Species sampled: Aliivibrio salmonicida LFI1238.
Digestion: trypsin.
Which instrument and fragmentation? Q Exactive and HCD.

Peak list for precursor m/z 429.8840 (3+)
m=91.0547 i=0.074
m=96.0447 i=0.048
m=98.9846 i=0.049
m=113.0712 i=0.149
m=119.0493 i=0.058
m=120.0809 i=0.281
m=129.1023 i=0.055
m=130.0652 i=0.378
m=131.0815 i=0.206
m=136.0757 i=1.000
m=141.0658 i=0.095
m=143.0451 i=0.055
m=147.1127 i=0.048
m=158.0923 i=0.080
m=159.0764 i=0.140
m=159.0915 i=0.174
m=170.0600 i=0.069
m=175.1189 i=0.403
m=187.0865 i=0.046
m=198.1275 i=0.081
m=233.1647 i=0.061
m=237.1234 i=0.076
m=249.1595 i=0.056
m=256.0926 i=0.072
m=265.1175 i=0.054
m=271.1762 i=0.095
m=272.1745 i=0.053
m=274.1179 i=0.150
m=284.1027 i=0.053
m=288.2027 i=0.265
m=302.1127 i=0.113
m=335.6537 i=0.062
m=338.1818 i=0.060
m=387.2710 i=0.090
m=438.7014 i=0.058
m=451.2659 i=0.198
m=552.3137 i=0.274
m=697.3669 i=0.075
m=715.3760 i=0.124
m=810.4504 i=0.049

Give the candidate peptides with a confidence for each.
GTDWLYTYLR 99%

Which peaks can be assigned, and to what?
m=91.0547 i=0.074 [unknown]
m=96.0447 i=0.048 [unknown]
m=98.9846 i=0.049 [unknown]
m=113.0712 i=0.149 [unknown]
m=119.0493 i=0.058 [unknown]
m=120.0809 i=0.281 [unknown]
m=129.1023 i=0.055 [unknown]
m=130.0652 i=0.378 [unknown]
m=131.0815 i=0.206 [a(2)]
m=136.0757 i=1.000 [Y immonium]
m=141.0658 i=0.095 [b(2)-H2O]
m=143.0451 i=0.055 [unknown]
m=147.1127 i=0.048 [unknown]
m=158.0923 i=0.080 [y(1)-NH3]
m=159.0764 i=0.140 [b(2)]
m=159.0915 i=0.174 [W immonium]
m=170.0600 i=0.069 [unknown]
m=175.1189 i=0.403 [y(1)]
m=187.0865 i=0.046 [unknown]
m=198.1275 i=0.081 [unknown]
m=233.1647 i=0.061 [unknown]
m=237.1234 i=0.076 [internal-YT-CO]
m=249.1595 i=0.056 [unknown]
m=256.0926 i=0.072 [b(3)-H2O]
m=265.1175 i=0.054 [internal-YT]
m=271.1762 i=0.095 [y(2)-NH3]
m=272.1745 i=0.053 [unknown]
m=274.1179 i=0.150 [internal-DW-CO]
m=284.1027 i=0.053 [unknown]
m=288.2027 i=0.265 [y(2)]
m=302.1127 i=0.113 [internal-DW]
m=335.6537 i=0.062 [unknown]
m=338.1818 i=0.060 [unknown]
m=387.2710 i=0.090 [unknown]
m=438.7014 i=0.058 [unknown]
m=451.2659 i=0.198 [y(3)]
m=552.3137 i=0.274 [y(4)]
m=697.3669 i=0.075 [y(5)-H2O]
m=715.3760 i=0.124 [y(5)]
m=810.4504 i=0.049 [y(6)-H2O]